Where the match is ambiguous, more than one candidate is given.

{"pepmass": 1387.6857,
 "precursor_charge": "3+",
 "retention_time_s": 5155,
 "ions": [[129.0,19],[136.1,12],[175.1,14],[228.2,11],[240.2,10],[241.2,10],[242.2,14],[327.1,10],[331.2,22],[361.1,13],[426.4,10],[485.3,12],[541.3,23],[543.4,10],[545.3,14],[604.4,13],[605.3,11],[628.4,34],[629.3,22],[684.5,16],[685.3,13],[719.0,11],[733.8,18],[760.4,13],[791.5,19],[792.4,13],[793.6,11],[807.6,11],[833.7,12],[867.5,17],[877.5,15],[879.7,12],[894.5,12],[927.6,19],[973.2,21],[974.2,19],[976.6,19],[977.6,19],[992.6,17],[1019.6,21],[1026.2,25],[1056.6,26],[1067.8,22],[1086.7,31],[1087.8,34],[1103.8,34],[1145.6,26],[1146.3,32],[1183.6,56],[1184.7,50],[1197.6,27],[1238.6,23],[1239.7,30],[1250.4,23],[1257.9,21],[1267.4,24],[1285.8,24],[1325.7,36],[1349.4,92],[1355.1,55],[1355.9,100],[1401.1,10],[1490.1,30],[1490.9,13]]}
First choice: RQAFTPSSTMMEVFLQEKPPAVATSTAAPPPPS(ph)SPLPSK
Probability: 55%
Other contenders: RQAFTPSSTMMEVFLQEKPPAVATSTAAPPPPSS(ph)PLPSK (30%); something else (15%)
The doubt is over which residue is modified.
Observed mass: 4160.035 Da
What each peak is, taking the likeliest candidate: 1183.6 = y11 | 1355.1 = precursor-H3PO4(3+) | 1184.7 = y11 isotope | 1325.7 = y13 | 628.4 = y6 | 1146.3 = b33-H3PO4(3+) | 1086.7 = y10 | 1490.1 = b28(2+) | 541.3 = y5 | 1238.6 = b11 | 331.2 = y3 | 129.0 = y1-H2O or a1 | 976.6 = y21-H3PO4(2+) or b9 | 733.8 = b13(2+) | 992.6 = b17(2+) | 684.5 = b12(2+) | 604.4 = b5 | 485.3 = b4-H2O | 879.7 = y19-H3PO4(2+) | 807.6 = b14(2+) | 543.4 = y11-H3PO4(2+) | 426.4 = y4-H2O

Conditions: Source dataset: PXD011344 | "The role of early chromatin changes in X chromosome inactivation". Organism: Mus musculus. Experimental condition: strain: TX1072 female embryonic stem cell line or derived clone; material: embryonic stem cell nuclear extract; extract: anti-FLAG immunoprecipitation, on-bead digest. Digestion: trypsin. Which instrument and fragmentation? Orbitrap Fusion and HCD. MS2 resolution: low (0.5 m/z tolerance).